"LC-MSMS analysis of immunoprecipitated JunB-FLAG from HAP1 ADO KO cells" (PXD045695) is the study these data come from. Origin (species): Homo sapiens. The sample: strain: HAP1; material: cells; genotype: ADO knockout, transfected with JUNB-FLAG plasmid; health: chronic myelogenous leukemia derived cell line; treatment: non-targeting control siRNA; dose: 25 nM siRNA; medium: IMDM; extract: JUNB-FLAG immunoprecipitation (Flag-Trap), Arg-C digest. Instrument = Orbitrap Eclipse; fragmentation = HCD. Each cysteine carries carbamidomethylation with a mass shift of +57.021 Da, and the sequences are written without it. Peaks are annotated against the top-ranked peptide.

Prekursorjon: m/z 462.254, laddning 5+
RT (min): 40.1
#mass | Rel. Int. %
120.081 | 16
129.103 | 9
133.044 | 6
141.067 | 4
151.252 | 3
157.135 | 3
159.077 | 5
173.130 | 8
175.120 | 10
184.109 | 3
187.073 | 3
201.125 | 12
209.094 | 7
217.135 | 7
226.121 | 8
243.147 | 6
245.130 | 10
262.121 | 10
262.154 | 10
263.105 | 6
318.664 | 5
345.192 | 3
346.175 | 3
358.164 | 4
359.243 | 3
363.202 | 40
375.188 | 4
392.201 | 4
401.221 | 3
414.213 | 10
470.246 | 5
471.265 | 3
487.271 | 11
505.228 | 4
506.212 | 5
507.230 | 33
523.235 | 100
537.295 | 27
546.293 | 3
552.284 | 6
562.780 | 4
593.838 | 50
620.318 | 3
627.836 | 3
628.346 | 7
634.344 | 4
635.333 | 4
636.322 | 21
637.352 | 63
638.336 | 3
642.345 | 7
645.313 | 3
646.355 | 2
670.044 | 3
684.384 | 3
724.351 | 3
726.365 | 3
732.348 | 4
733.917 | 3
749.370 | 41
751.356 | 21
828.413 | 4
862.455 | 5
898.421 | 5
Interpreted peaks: 175.120 y1+ +R | 828.413 y7+ | 627.836 y11++ | 684.384 y12++ +L | 733.917 y13++ +V | 646.355 y17+++ | 670.044 y18+++ +A | 187.073 b2+ +GE | 552.284 y4-NH3+ | 638.336 y5-H2O+ | 470.246 y8-NH3++ | 562.780 y10-NH3++ | 159.077 a2+
Best match: GELANEVKVLLQGKGDSEHKR [90%]
Mods: none
Chemical formula: C98H167N31O33
Explained intensity: 8%
Cleavages seen: 8 of 20
Protein match: Myosin-9 (MYH9, P35579)
Likely also present: NKPFFDICTSR, charge 3, m/z 462.23; its peaks: 243.147 b2+ | 262.154 y2+ | 363.202 y3+ | 487.271 b4+ | 523.235 y4+ | 634.344 b5+ | 636.322 y5+ | 749.370 b6+ | 862.455 b7+ | 898.421 y7+